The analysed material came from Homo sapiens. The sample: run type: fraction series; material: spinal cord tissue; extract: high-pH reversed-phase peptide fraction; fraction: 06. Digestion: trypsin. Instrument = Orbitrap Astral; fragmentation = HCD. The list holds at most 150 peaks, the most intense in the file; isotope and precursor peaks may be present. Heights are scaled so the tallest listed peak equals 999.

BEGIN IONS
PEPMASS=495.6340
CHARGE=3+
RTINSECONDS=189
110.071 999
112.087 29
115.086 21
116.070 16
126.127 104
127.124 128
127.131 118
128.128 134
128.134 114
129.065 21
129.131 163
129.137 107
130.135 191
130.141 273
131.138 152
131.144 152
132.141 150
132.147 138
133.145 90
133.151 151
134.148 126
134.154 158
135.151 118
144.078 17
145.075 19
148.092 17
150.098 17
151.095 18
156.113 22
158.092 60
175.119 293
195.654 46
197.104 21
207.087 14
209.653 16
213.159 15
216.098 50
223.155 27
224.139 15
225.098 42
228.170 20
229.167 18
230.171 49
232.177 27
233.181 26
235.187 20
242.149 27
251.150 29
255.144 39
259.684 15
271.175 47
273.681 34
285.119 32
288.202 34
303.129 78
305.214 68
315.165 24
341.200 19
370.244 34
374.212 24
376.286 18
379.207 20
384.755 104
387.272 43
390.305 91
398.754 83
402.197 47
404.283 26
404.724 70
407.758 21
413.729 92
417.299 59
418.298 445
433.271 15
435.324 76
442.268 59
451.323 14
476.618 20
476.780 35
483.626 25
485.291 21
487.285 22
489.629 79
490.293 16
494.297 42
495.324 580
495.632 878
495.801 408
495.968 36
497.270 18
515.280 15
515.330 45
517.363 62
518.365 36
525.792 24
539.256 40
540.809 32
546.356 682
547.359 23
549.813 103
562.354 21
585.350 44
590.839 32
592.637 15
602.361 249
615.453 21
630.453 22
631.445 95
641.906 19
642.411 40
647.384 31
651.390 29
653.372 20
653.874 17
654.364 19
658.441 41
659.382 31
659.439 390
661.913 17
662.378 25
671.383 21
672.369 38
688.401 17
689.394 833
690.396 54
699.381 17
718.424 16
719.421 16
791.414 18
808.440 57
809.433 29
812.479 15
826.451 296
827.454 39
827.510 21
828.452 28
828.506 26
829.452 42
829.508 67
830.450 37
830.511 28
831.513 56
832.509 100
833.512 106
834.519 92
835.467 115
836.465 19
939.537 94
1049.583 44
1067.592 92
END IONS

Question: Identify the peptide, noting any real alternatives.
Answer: {"[TMTpro]-IQLHSSQVLR": "99%"}

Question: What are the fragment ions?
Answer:
ion	m/z
immonium H	110.07
immonium R-NH3	112.09
reporter ion	126.13
reporter ion	127.12
reporter ion	127.13
reporter ion	128.13
reporter ion	128.13
reporter ion	129.13
reporter ion	129.14
reporter ion	130.14
reporter ion	130.14
reporter ion	131.14
reporter ion	131.14
reporter ion	132.14
reporter ion	132.15
reporter ion	133.15
reporter ion	133.15
reporter ion	134.15
reporter ion	134.15
reporter ion	135.15
y(1)-NH3	158.09
y(1)	175.12
internal-HS-CO	197.10
internal-HS-H2O	207.09
internal-VL	213.16
internal-SQ	216.10
internal-LH-CO	223.16
internal-HS	225.10
internal-QL	242.15
internal-LH	251.15
y(2)-NH3	271.18
internal-SSQ-H2O	285.12
y(2)	288.20
internal-SSQ	303.13
intact tag	305.21
internal-SQV	315.17
y(3)-NH3	370.24
internal-QLH	379.21
y(3)	387.27
a(1)	390.31
b(4)^2+	398.75
internal-SSQV	402.20
y(7)-H2O^2+	404.72
y(7)^2+	413.73
b(1)	418.30
b(5)^2+	442.27
b(6)-H2O^2+	476.78
precursor-H2O^3+	489.63
precursor^3+	495.63
precursor^3+ iso1	495.97
y(4)	515.33
y(9)-NH3^2+	525.79
b(7)-H2O^2+	540.81
b(2)	546.36
b(2) iso1	547.36
b(7)^2+	549.81
b(8)-NH3^2+	590.84
y(5)	602.36
a(3)	631.45
b(3)-NH3	642.41
b(9)-NH3^2+	647.38
b(3)	659.44
y(6)-H2O	671.38
y(6)-NH3	672.37
y(6)	689.39
y(6) iso1	690.40
y(7)-H2O	808.44
y(7)-NH3	809.43
y(7)	826.45
y(7) iso1	827.45
y(7) iso2	828.45
y(8)	939.54
y(9)-H2O	1049.58
y(9)	1067.59

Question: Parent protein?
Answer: Catenin delta-2 (CTNND2, Q9UQB3), residues 704 to 713.

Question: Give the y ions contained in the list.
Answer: y1, y2, y3, y4, y5, y6, y7, y8 and y9.

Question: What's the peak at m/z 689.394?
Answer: The signal at m/z 689.394 is annotated y(6): the last 6 residues (SSQVLR), charge 1+.

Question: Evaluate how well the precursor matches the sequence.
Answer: Against the calculated m/z of 495.6338, the error is +0.4 ppm.